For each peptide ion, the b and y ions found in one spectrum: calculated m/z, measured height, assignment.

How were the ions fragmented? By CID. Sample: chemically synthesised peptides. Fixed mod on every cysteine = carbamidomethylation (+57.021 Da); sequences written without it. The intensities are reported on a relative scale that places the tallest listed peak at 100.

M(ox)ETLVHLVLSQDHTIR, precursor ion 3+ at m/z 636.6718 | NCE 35
• 195.129,3 y3 2+
• 263.658,7 y4 2+
• 277.085,10 b2
• 288.203,1 y2
• 364.176,6 b6 2+
• 378.133,6 b3
• 389.251,9 y3
• 420.718,7 b7 2+
• 428.717,10 y7 2+
• 470.252,7 b8 2+
• 485.259,9 y8 2+
• 491.217,6 b4
• 526.310,18 y4
• 526.794,9 b9 2+
• 534.793,12 y9 2+
• 570.310,12 b10 2+
• 590.285,15 b5
• 591.336,9 y10 2+
• 641.337,3 y5
• 659.865,39 y11 2+
• 691.853,4 b12 2+
• 709.399,28 y12 2+
• 727.344,3 b6
• 760.382,10 b13 2+
• 765.941,39 y13 2+
• 769.395,10 y6
• 816.465,100 y14 2+
• 840.428,15 b7
• 856.427,25 y7
• 867.448,10 b15 2+
• 880.986,9 y15 2+
• 939.497,7 b8
• 969.511,10 y8
• 1052.581,1 b9
• 1068.580,10 y9
• 1181.664,1 y10
• 1382.698,1 b12

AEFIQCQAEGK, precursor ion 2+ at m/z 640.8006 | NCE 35
• 201.087,6 b2
• 204.134,15 y2
• 333.177,14 y3
• 348.155,36 b3
• 404.214,14 y4
• 410.685,3 y7 2+
• 461.239,26 b4
• 467.227,4 y8 2+
• 532.273,18 y5
• 540.761,100 y9 2+
• 589.298,21 b5
• 605.282,4 y10 2+
• 692.303,58 y6
• 749.329,6 b6
• 820.362,81 y7
• 877.387,13 b7
• 933.446,36 y8
• 948.424,19 b8
• 1077.467,41 b9
• 1080.514,28 y9
• 1134.488,5 b10

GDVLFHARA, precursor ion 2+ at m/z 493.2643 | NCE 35
• 227.630,8 y4 2+
• 246.156,6 y2
• 272.124,30 b3
• 301.164,13 y5 2+
• 317.193,18 y3
• 357.706,31 y6 2+
• 385.208,12 b4
• 407.240,82 y7 2+
• 448.741,28 b8 2+
• 454.252,63 y4
• 464.754,22 y8 2+
• 532.277,9 b5
• 601.320,100 y5
• 669.336,12 b6
• 714.405,30 y6
• 740.373,5 b7
• 813.473,2 y7

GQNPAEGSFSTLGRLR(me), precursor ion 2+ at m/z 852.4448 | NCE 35
• 300.130,3 b3
• 302.219,4 y2
• 397.183,2 b4
• 458.320,2 y3
• 468.220,3 b5
• 482.290,4 y8 2+
• 515.341,6 y4
• 525.806,2 y9 2+
• 554.317,100 y10 2+
• 597.263,10 b6
• 618.838,7 y11 2+
• 628.425,7 y5
• 654.284,6 b7
• 702.883,66 y13 2+
• 729.473,11 y6
• 741.316,6 b8
• 758.381,4 b15 2+
• 759.905,33 y14 2+
• 816.505,16 y7
• 823.934,18 y15 2+
• 888.385,3 b9
• 963.573,4 y8
• 975.417,2 b10
• 1050.605,3 y9
• 1076.464,10 b11
• 1107.627,26 y10
• 1189.548,3 b12
• 1236.670,3 y11
• 1246.570,2 b13
• 1402.671,10 b14
• 1404.759,4 y13
• 1515.755,21 b15
• 1518.802,1 y14